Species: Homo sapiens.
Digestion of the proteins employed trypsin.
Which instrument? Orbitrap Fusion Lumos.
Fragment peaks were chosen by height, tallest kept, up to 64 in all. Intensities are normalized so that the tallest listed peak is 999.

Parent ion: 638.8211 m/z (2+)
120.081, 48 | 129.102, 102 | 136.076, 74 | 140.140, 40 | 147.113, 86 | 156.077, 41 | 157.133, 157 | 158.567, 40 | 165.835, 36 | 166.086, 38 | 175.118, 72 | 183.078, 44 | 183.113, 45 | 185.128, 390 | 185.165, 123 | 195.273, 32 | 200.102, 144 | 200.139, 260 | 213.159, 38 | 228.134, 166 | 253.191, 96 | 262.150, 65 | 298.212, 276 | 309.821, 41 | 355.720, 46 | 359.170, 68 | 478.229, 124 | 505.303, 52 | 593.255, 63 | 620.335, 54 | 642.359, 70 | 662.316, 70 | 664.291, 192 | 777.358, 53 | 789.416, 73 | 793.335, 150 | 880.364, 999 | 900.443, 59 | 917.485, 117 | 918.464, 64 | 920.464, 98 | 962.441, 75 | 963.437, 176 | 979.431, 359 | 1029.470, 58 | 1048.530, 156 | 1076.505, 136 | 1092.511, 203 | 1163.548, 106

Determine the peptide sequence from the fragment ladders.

The precursor is at m/z 638.8211, its charge is 2+, and its neutral mass is 1275.628 Da.

y-ion ladder, read starting at the C-terminus, from H2O plus a proton (19.018):
y1 175.118: +156.100 = R
y2 262.150: +87.032 = S
y4 478.229: +216.079 = a gap (could be D + T, or E + S, in either order)
y5 593.255: +115.026 = D
y6 664.291: +71.036 = A
y7 793.335: +129.044 = E
y8 880.364: +87.029 = S
y9 979.431: +99.067 = V
y10 1092.511: +113.080 = L/I
y11 1163.548: +71.037 = A
How far from the last y ion to MH+? 113.09 = L/I

We read the b series from the N-terminus, starting from a proton (1.007):
b2 185.128: +184.121 = a gap (could be A + L/I, in either order)
b3 298.212: +113.084 = L/I

Reading, N- to C-terminus: LALVSEAD[216.079]SR (unresolved stretches are given as masses). I and L are not distinguished.

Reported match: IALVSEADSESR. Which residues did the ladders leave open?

216.079: SE, 216.075 by calculation
The peptide's calculated mass is 1275.631 Da.

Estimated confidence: very high, 99%
Marked peaks: a2 at 157.133, y1 at 175.118, b2 at 185.128, int. LV-CO at 185.165, int. LV at 213.159, y2 at 262.150, b3 at 298.212, y4 at 478.229, y5 at 593.255, y6 at 664.291, y7 at 793.335, y8 at 880.364, y9 at 979.431, y10 at 1092.511, y11 at 1163.548